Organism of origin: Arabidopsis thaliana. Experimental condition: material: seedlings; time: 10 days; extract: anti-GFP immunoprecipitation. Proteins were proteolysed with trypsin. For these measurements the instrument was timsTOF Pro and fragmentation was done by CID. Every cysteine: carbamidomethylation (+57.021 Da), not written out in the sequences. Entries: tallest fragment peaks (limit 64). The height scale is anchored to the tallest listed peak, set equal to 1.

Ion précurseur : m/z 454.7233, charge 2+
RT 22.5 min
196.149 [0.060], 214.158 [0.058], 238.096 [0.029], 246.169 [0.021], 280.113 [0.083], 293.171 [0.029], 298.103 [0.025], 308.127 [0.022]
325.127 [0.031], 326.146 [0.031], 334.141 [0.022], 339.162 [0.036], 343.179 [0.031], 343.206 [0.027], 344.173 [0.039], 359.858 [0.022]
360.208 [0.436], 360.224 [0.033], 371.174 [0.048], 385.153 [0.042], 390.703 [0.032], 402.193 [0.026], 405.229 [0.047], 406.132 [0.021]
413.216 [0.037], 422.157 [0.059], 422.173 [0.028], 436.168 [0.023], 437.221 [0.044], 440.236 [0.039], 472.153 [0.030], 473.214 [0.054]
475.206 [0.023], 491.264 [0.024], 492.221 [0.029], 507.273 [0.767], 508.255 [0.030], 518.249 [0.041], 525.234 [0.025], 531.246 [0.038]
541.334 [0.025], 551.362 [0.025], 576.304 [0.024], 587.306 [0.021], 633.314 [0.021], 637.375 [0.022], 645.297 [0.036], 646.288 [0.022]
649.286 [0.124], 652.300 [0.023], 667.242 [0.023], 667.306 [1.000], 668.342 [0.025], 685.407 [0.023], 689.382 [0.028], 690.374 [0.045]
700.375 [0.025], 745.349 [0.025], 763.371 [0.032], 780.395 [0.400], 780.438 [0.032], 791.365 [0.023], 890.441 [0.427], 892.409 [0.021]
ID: QLCFNAR
P(correct): 80%
Observed mass: 907.432 Da
Fragment annotation:
m/z 507.273: y4
m/z 667.306: y5
m/z 780.395: y6
m/z 385.153: b3-17
m/z 531.246: b4-18
m/z 214.158: a2